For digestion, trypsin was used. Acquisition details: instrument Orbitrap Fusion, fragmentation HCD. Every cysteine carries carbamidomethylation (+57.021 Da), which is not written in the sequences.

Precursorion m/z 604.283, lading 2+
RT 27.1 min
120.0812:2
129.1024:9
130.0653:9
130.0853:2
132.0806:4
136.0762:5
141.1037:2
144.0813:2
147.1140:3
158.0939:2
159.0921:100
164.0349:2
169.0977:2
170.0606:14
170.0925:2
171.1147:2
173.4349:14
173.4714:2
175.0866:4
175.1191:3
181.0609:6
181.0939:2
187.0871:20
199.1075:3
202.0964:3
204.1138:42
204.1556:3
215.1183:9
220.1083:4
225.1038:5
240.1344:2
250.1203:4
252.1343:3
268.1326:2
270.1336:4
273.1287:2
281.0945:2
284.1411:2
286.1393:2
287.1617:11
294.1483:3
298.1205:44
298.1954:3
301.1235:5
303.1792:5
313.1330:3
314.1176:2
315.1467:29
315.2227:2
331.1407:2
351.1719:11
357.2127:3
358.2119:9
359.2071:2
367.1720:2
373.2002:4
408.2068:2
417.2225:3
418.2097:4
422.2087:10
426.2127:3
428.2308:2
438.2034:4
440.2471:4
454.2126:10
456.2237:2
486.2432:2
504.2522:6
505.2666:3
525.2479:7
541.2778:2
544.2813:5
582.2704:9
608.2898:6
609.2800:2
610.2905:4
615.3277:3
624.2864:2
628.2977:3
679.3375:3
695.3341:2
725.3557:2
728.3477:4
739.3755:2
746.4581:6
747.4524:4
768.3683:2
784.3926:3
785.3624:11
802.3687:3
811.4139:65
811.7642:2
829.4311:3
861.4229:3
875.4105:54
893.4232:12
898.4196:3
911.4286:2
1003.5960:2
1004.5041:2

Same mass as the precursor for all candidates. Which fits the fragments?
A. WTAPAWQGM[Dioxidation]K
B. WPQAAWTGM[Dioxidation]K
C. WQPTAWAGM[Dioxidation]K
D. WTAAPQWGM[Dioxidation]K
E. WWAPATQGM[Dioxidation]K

Answer: C, WQPTAWAGM[Dioxidation]K. Match counts for b and y ions: 3 for A, 3 for B, 6 for C, 2 for D and 3 for E.

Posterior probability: 85%
Annotation:
ion	m/z
y1-H2O	129.1024
y1-NH3	130.0853
y1	147.1140
imm W	159.0921
b2-NH3	298.1205
b2	315.1467
y3	367.1720
y4	438.2034
internal PTAW	456.2237
y5	624.2864
y8-H2O	875.4105
y8	893.4232
b8	898.4196